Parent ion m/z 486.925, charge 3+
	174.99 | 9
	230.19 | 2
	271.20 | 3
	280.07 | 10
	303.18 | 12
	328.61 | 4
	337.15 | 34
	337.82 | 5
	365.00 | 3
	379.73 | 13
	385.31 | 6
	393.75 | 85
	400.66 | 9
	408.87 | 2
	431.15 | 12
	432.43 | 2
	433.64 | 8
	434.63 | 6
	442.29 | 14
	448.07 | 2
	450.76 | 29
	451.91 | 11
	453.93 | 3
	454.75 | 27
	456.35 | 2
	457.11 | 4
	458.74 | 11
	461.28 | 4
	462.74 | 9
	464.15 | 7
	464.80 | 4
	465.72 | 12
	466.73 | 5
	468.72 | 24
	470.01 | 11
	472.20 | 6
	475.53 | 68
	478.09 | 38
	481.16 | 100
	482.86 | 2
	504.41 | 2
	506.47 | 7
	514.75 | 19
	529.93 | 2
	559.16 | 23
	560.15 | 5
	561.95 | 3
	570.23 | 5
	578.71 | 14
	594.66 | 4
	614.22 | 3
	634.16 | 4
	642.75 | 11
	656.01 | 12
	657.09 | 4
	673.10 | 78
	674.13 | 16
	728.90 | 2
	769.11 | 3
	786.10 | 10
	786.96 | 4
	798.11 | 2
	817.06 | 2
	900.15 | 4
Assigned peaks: y1 = 174.99, y4²⁺ or b3²⁺ = 280.07, y2 = 303.18, y5²⁺ = 337.15, y6²⁺ or b5²⁺ = 393.75, y3 or b2 = 431.15, y7²⁺ or b6²⁺ = 450.76, parent-H2O³⁺ = 481.16, y8²⁺ or b7²⁺ = 514.75, y4 or b3 = 559.16, b8²⁺ = 578.71, b9²⁺ = 642.75, y5 or b4 = 673.10, y6 or b5 = 786.10
ID: [TMT6plex]-NSQNLNQQQR
Confidence: 80%
Not ruled out: [TMT6plex]-DVDNLPC[Carbamidomethyl]LQR, 20%
More than one peptide fits the precursor and some of the fragments.

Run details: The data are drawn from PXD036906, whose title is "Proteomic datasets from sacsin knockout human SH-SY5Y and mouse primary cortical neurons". Derived from Mus musculus. The proteins underwent trypsin digestion. The spectra were recorded with CID fragmentation. Low-resolution MS/MS; allow 0.5 m/z on fragment masses.